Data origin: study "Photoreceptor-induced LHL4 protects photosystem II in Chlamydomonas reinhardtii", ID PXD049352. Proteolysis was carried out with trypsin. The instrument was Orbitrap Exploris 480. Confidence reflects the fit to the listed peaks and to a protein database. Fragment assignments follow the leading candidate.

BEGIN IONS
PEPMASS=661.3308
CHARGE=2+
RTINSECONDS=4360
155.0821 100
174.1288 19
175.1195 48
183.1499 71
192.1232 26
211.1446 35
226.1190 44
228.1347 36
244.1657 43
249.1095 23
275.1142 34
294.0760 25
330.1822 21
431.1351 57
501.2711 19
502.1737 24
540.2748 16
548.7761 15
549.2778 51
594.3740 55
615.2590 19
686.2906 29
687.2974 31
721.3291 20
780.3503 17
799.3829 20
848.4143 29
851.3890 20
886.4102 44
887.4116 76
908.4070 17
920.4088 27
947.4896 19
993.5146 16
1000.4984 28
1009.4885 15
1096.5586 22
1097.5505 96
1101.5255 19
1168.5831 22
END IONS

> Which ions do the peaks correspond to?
{"294.0760": "y(2) +C(+57.02)D", "431.1351": "y(3) +H", "502.1737": "y(4) +A", "615.2590": "y(5) +L", "686.2906": "y(6) +A", "799.3829": "y(7) +L", "886.4102": "y(8) +S", "1096.5586": "y(10) +PL", "548.7761": "y(10)++", "155.0821": "b(2) +GP", "226.1190": "b(3) +A"}

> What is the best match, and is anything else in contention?
1. GPAPLSLALAHC(+57.02)D (prob. 99%)

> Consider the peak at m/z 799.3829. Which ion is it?
That's y(7) at m/z 799.3829, in other words the last 7 residues (LALAHCD), charge 1+.

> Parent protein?
Cytochrome b6-f complex iron-sulfur subunit, chloroplastic (petC, P49728), residues 168 to 180.

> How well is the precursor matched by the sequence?
From the calculated m/z, 661.3321, an error of -1.9 ppm follows.